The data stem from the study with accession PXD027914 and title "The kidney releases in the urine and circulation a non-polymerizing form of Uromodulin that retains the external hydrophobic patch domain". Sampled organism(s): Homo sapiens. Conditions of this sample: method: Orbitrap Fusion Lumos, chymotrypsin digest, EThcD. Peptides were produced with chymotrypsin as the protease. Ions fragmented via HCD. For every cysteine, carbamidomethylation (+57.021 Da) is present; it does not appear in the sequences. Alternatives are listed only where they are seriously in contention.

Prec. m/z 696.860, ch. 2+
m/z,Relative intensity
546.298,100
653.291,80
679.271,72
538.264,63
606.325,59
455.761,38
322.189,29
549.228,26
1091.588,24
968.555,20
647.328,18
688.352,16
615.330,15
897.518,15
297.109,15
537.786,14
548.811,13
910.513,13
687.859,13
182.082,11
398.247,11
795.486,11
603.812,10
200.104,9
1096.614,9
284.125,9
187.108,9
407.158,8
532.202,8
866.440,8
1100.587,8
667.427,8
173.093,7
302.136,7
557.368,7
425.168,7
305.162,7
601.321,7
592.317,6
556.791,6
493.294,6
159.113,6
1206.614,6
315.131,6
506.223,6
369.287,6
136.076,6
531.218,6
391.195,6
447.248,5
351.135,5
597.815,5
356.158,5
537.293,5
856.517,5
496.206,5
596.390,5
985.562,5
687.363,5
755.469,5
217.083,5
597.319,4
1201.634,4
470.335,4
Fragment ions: 182.082 (y1+ +Y), 297.109 (y2+ +D), 425.168 (y3+ +Q), 496.206 (y4+ +A), 866.440 (y7+ +RTI), 1091.588 (y9+ +PK), 546.298 (y9++), 1206.614 (y10+ +D), 603.812 (y10++), 647.328 (y11++ +S), 187.108 (b2+ +VS), 302.136 (b3+ +D), 897.518 (b8+), 968.555 (b9+ +A), 1096.614 (b10+ +Q), 548.811 (b10++), 606.325 (b11++ +D), 407.158 (y3-H2O+), 537.293 (y9-H2O++), 537.786 (y9-NH3++), 284.125 (b3-H2O+), 597.319 (b11-H2O++), 597.815 (b11-NH3++), 159.113 (a2+), 687.859 (precursor-H2O++), 688.352 (precursor-NH3++), 200.104 (int AQ), 315.131 (int AQD), 596.390 (int PKRTI), 667.427 (int PKRTIA), 136.076 (Imm-Y)
Top hit: VSDPKRTIAQDY
Chance of being right: 99%
Theoretical neutral mass: 1391.7045 Da
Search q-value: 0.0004
Source protein: Peroxiredoxin-1 (PRDX1, Q06830)
Order taken from the database: P4-K5, R6-I8